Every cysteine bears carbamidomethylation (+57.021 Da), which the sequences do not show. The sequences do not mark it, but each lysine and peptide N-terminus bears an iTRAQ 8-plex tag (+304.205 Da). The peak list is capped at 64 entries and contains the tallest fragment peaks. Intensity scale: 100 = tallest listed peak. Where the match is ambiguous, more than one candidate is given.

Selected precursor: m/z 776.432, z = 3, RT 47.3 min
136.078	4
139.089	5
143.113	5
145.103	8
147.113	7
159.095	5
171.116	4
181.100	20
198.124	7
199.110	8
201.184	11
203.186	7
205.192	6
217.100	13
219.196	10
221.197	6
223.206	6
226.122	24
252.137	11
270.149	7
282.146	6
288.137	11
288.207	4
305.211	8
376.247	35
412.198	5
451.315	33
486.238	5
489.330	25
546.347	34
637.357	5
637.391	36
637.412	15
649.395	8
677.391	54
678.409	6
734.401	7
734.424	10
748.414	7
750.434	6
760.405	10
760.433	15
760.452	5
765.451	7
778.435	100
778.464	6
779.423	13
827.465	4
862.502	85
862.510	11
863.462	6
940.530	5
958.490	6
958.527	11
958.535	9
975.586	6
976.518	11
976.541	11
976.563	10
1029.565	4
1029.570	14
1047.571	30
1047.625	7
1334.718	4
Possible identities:
1. ALGMTPTAFSALPQWK, probability 99%
Mods: only the fixed ones
Formula: C94[13C]14H171N25[15N]2O27S
Theoretical neutral mass: 2326.2969 Da
Intensity explained: 51%
Bonds covered: 12 of 15
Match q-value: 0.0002
Protein match: Villin-1 (VIL1, A0ABI7YPH3)
Precursor neutral mass: 2326.274 Da
Residues the ladder does not order: P6-T7, F9-A11
Ion assignments: 305.211 [intact tag], 376.247 [b1], 412.198 [internal-PQW], 451.315 [y1], 489.330 [b2], 546.347 [b3], 637.391 [y2], 649.395 [a4], 677.391 [b4], 760.433 [b5-H2O], 765.451 [y3], 778.435 [b5], 862.510 [y4], 958.535 [b7-H2O], 975.586 [y5], 976.518 [y15(2+)], 976.541 [b7], 1029.570 [b8-H2O], 1047.571 [b8]

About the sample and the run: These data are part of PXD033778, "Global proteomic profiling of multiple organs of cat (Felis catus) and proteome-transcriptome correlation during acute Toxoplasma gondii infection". Source organism: Felis catus. Sample conditions: time: 7 days post-infection. Protein digestion was performed with trypsin. Instrument = TripleTOF 5600.